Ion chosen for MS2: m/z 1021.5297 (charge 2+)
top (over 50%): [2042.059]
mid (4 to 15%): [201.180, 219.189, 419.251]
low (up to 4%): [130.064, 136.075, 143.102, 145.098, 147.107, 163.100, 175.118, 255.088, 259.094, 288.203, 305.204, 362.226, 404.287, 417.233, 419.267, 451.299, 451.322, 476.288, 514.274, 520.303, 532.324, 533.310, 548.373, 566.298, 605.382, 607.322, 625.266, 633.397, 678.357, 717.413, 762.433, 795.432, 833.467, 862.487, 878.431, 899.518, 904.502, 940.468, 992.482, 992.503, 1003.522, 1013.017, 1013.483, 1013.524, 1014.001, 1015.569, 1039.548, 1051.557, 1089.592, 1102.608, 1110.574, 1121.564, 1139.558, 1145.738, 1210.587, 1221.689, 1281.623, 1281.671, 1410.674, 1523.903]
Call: [iTRAQ8plex]-GTNTFDVAVSWLQSGR (strong)
Calculated monoisotopic mass: 2041.0536 Da | Mass error: -4.3 ppm | Cleavages seen: 4 of 15 | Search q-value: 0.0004 | Neutral mass: 2041.045 Da | Order taken from the database: G1-D6, V9-G15
Fragment matches:
  175.118 y1
  940.468 b6
  1003.522 y9
  1013.017 precursor-NH3++
  1013.524 precursor-NH3++ iso1
  1039.548 b7
  1102.608 y10
  1110.574 b8
  2042.059 precursor
Likely also present: [iTRAQ8plex]-NTLEAAFNAEFNEIR, 2+, precursor 1022.03. Ions: y2 288.203, b2 520.303, y5 678.357, b4 762.433, b5 833.467, y7 878.431, b6 904.502, y8 992.482, y10 1210.587, y11 1281.623, y12 1410.674

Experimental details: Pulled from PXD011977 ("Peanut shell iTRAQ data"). Derived from Arachis hypogaea. Digestion was done with trypsin. The mass spectrometer used for acquisition was TripleTOF 5600.